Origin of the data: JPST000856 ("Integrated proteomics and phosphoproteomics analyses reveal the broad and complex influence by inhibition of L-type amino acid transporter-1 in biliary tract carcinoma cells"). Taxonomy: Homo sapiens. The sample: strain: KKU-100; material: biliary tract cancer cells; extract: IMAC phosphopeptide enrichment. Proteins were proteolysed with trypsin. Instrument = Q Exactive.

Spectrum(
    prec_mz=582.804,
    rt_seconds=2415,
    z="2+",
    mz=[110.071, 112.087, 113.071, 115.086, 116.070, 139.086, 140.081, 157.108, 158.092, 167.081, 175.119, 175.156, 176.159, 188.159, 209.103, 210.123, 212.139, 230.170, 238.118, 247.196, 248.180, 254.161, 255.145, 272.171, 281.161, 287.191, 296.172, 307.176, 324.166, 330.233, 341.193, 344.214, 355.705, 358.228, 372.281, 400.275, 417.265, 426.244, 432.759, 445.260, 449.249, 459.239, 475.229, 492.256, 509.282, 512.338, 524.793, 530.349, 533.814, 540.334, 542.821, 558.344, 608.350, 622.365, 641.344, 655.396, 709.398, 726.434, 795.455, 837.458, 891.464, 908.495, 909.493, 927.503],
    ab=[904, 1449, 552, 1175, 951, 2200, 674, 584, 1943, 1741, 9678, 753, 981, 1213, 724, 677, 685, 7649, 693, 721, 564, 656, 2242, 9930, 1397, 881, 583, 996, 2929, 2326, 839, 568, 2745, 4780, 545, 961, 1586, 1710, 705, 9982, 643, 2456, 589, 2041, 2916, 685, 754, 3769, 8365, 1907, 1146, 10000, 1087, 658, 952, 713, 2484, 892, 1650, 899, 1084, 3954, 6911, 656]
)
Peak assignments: 175.119: y1; 272.171: y2; 358.228: b1; 445.260: b2; 558.344: b3; 655.396: b4; 726.434: b5; 157.108: y1-18; 158.092: y1-17; 254.161: y2-18; 255.145: y2-17; 341.193: y3-98; 509.282: y5-98; 622.365: y6-98; 540.334: b3-18; 795.455: b6-98; 330.233: a1; 417.265: a2; 530.349: a3; 533.814: parent-98^2+; 112.087: imm. R-17; 230.170: tag ion
Potential peptides:
1. [TMT6plex]-QSLPAS[Phospho]PR [0.99]
Mods: a TMT 6/10/11-plex tag on the N-terminus and phosphorylation on S6; Molecular formula: C44[13C]4H83N13[15N]O17P; Calculated mass: 1163.5903 Da; Matched intensity: 60%; Backbone bonds with an ion: 7 of 7; From protein: MAP7 domain-containing protein 1 (MAP7D1, Q3KQU3); Species: Homo sapiens; Order not shown by the fragments: none